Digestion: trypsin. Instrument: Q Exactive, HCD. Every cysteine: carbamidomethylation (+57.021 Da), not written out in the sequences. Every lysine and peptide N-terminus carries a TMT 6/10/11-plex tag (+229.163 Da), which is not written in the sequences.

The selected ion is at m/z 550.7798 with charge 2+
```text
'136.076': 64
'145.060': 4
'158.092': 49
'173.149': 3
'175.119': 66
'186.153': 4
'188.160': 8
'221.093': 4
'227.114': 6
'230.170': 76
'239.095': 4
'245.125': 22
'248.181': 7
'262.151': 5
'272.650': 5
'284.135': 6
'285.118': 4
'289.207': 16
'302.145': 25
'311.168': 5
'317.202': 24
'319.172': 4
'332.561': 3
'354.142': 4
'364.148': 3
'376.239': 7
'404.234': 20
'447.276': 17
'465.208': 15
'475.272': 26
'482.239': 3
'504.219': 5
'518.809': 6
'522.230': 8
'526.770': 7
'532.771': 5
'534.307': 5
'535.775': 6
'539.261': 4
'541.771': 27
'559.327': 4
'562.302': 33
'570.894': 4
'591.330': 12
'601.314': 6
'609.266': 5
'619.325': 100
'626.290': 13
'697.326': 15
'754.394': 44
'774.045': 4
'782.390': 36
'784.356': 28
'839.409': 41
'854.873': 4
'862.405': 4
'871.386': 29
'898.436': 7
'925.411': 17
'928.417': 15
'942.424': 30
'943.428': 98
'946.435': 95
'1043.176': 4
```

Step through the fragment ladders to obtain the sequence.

A precursor at m/z 550.7798 with charge 2+ means a neutral mass of 1099.545 Da.

For the y series, read from the C-terminus and start from water plus a proton (19.018):
y1 175.119: +156.101 = R
y2 262.151: +87.032 = S
y3 319.172: +57.021 = G
y4 482.239: +163.067 = Y
y5 539.261: +57.022 = G
y6 626.290: +87.029 = S
y7 697.326: +71.036 = A
y8 784.356: +87.030 = S
From: last y ion; to: whole peptide (MH+); difference: 316.20 = S with the terminal +229.16

b series (read from the N-terminus; start 1.007, a proton):
b1 317.202: +316.195 = S with the terminal +229.16
b2 404.234: +87.032 = S
b3 475.272: +71.038 = A
b4 562.302: +87.030 = S
b5 619.325: +57.023 = G
b6 782.390: +163.065 = Y
b7 839.409: +57.019 = G
What remains between the final b ion and the whole peptide (MH+, less water)? 243.13 = a mass that would fit R + S

SSASGYGSR, calculated mass 1099.546 Da, is the peptide that was matched.

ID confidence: secure, 99%
Matched peaks: {"y1": 175.12, "y2": 262.15, "y3": 319.17, "y4": 482.24, "y5": 539.26, "y6": 626.29, "y7": 697.33, "y8": 784.36, "b1": 317.20, "b2": 404.23, "b3": 475.27, "b4": 562.30, "b5": 619.33, "b6": 782.39, "b7": 839.41, "y1-NH3": 158.09, "y2-NH3": 245.13, "y3-NH3": 302.15, "y4-NH3": 465.21, "y5-NH3": 522.23, "y6-NH3": 609.27, "b5-H2O": 601.31, "a1": 289.21, "a2": 376.24, "a3": 447.28, "a4": 534.31, "a5": 591.33, "a6": 754.39, "precursor-H2O 2+": 541.77, "internal-SG": 145.06, "internal-GY": 221.09, "Y immonium": 136.08, "intact tag": 230.17}